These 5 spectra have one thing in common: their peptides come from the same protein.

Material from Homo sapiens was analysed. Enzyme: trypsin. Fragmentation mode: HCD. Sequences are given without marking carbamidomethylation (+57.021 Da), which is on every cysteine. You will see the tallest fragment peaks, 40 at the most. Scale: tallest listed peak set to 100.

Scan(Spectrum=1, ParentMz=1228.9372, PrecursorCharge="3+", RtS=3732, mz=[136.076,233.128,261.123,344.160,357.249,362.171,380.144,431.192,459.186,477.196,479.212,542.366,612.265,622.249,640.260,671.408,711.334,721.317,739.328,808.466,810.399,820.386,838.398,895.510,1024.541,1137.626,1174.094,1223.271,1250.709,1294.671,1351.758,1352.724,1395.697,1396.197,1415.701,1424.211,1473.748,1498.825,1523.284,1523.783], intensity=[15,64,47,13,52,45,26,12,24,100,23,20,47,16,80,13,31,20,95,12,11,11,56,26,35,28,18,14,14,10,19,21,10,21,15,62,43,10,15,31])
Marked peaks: b4 at 477.196; b6 at 739.328; b5 at 640.260; a2 at 233.128; y25^2 at 1424.211; b7 at 838.398; y3 at 357.249; b2 at 261.123; a5 at 612.265; b3 at 362.171; y26^2 at 1473.748; y9 at 1024.541; y27^2 iso1 at 1523.783; a6 at 711.334; y10 at 1137.626; internal YTD at 380.144; b4-18 at 459.186; internal TDYV at 479.212; y24^2 iso1 at 1396.197; y5 at 542.366; b6-18 at 721.317; y12 at 1351.758; y20^2 at 1174.094; b5-18 at 622.249; immonium Y at 136.076; y27^2 at 1523.284; y25-17^2 at 1415.701; y11 at 1250.709; p-17^3 at 1223.271; y6 at 671.408; b3-18 at 344.160; y7 at 808.466; b7-18 at 820.386; a7 at 810.399; y24^2 at 1395.697; y22^2 at 1294.671; y13 at 1498.825
Proposed peptide: PYTDYVVGSDQILQESEDFFTLIESHEGKPLK
Conf.: 99%

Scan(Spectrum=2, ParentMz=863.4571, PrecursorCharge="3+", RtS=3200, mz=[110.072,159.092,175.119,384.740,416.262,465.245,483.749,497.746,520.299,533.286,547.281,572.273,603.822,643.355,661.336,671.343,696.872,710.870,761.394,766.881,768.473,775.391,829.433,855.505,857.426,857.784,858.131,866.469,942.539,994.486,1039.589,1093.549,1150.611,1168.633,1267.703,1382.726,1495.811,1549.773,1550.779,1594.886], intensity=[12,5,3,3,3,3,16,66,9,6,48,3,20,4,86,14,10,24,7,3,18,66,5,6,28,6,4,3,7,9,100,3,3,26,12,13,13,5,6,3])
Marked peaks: y11 at 1039.589; b11^2 at 661.336; b8^2 at 497.746; b13^2 at 775.391; b9^2 at 547.281; b7 at 857.426; y12 at 1168.633; b12^2 at 710.870; b10^2 at 603.822; y8 at 768.473; b6 at 671.343; y14 at 1382.726; y15 at 1495.811; y13 at 1267.703; immonium H at 110.072; y11^2 at 520.299; b8 at 994.486; y10 at 942.539; y9 at 855.505; p-17^3 at 857.784; b13 iso1 at 1550.779; b13 at 1549.773; immonium W at 159.092; a7 at 829.433; a6 at 643.355; y16 at 1594.886; y12-18 at 1150.611; b9 at 1093.549; b5 at 572.273; y8^2 at 384.740; y17^2 at 866.469; y1 at 175.119; internal HVLD at 465.245; y4 at 416.262; b13-17^2 at 766.881
Proposed peptide: RASEQVWHVLDVEPSSPAALAGLR
Conf.: 99%

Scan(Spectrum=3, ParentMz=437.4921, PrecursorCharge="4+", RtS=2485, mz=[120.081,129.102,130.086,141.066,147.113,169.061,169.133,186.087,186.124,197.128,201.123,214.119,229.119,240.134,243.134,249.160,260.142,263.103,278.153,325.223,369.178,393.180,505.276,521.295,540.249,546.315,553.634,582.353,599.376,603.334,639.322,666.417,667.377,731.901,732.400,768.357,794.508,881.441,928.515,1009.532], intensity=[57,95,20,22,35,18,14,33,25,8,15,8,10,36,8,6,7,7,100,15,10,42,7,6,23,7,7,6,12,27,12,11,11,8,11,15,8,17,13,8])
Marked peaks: y2 at 278.153; y1-18 at 129.102; immonium F at 120.081; y3 at 393.180; y1 at 147.113; b2 at 186.087; y10^2 at 603.334; internal NV-28 at 186.124; y4 at 540.249; y1-17 at 130.086; b2-17 at 169.061; y7 at 881.441; y6 at 768.357; internal VE-28 at 201.123; internal KPV at 325.223; internal PV-28 at 169.133; y5 at 639.322; y12^2 iso1 at 732.400; internal PVKLEV at 666.417; y11^2 at 667.377; internal VE at 229.119; y8 at 1009.532; internal LE at 243.134; y12^2 at 731.901; internal PV at 197.128; internal NV at 214.119; internal FN(+0.98) at 263.103; b10-17^2 at 546.315; y8^2 at 505.276; y2-18 at 260.142; y13^3 at 521.295
Proposed peptide: ANVEKPVKLEVFN(+0.98)MK
Conf.: 99%

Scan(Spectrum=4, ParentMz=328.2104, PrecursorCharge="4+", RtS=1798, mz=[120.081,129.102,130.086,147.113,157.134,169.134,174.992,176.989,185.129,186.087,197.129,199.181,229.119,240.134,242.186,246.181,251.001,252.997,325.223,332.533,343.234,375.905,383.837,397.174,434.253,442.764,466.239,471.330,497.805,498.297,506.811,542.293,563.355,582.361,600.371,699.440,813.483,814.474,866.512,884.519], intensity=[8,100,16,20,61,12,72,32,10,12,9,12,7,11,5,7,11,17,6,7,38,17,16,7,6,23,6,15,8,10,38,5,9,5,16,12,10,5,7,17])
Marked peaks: y1-18 at 129.102; a2 at 157.134; y9^2 at 506.811; y3 at 343.234; y8^2 at 442.764; y1 at 147.113; y10^3 at 375.905; y8 at 884.519; y1-17 at 130.086; y5 at 600.371; y4 at 471.330; internal AN at 186.087; y6 at 699.440; internal PV-28 at 169.134; b2 at 185.129; y7 at 813.483; y9-17^2 at 498.297; y10^2 at 563.355; internal PV at 197.129; y9-18^2 at 497.805; internal VE at 229.119; y2 at 246.181; y8-18 at 866.512; y8-17^2 at 434.253; y3-18 at 325.223; internal LK at 242.186; b11^2 at 582.361
Proposed peptide: ALLKANVEKPVK
Conf.: 99%

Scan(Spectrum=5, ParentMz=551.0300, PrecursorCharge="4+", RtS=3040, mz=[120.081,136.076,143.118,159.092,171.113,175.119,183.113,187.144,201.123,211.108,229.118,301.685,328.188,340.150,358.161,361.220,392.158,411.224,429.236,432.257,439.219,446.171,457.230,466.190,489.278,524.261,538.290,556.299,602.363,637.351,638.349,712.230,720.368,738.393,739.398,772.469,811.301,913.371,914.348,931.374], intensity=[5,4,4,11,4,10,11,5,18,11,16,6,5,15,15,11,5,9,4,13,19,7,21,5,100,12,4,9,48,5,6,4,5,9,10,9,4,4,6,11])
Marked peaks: y5 at 489.278; y6 at 602.363; b4 at 457.230; b4-18 at 439.219; a2 at 201.123; b2 at 229.118; b3-18 at 340.150; b3 at 358.161; y4 at 432.257; immonium W at 159.092; y3 at 361.220; b2-18 at 211.108; y1 at 175.119; y8 at 772.469; b5 at 556.299; internal PSNM(+15.99) at 446.171; y6^2 at 301.685; internal VEV at 328.188; b5-18 at 538.290; a4 at 429.236; internal GL at 171.113; internal GL-28 at 143.118
Proposed peptide: EVEVVPSNM(+15.99)WGGQGLLGASVR
Conf.: 99%

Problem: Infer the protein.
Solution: Golgi reassembly-stacking protein 1 (GORASP1, Q9BQQ3).

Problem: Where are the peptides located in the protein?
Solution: ALLKANVEKPVK (57-68), ANVEKPVKLEVFNMK (61-75), EVEVVPSNMWGGQGLLGASVR (81-101), RASEQVWHVLDVEPSSPAALAGLR (107-130), PYTDYVVGSDQILQESEDFFTLIESHEGKPLK (131-162).

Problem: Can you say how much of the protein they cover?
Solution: The peptides include 96 of the 440 residues of the protein (22%).